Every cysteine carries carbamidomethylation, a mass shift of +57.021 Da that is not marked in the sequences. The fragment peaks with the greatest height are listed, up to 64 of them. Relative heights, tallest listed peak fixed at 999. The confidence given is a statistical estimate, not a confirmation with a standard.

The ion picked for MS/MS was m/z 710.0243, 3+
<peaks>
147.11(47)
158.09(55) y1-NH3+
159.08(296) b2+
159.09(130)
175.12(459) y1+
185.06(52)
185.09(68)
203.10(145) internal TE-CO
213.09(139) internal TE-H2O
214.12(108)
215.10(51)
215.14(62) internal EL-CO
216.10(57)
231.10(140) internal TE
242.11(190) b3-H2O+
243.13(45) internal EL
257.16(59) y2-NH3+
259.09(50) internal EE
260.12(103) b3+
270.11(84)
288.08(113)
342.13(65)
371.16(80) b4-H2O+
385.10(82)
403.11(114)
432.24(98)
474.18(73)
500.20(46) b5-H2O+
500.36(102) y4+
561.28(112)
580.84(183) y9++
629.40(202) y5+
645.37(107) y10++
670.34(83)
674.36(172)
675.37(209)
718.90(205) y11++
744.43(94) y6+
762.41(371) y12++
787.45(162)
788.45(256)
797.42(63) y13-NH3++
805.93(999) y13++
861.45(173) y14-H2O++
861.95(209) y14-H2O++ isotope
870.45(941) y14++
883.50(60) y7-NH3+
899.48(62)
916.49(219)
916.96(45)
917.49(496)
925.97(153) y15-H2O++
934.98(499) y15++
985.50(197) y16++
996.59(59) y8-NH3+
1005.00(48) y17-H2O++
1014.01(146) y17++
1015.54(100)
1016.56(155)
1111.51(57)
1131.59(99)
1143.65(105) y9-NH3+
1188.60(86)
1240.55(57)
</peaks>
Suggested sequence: TGTEESSFEFLRDELLVR (secure, 99%)
Mods: none
Calculated monoisotopic mass: 2127.0484 Da
Error: +1.2 ppm
Species: Dreissena polymorpha
Measured neutral mass: 2127.051 Da
Stretches of unproven order: F10-R12, L15-V17

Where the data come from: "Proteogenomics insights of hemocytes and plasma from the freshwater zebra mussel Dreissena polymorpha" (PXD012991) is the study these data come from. Source organism: Dreissena polymorpha. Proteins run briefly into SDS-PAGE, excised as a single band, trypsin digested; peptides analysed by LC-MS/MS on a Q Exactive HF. The digest was prepared with trypsin.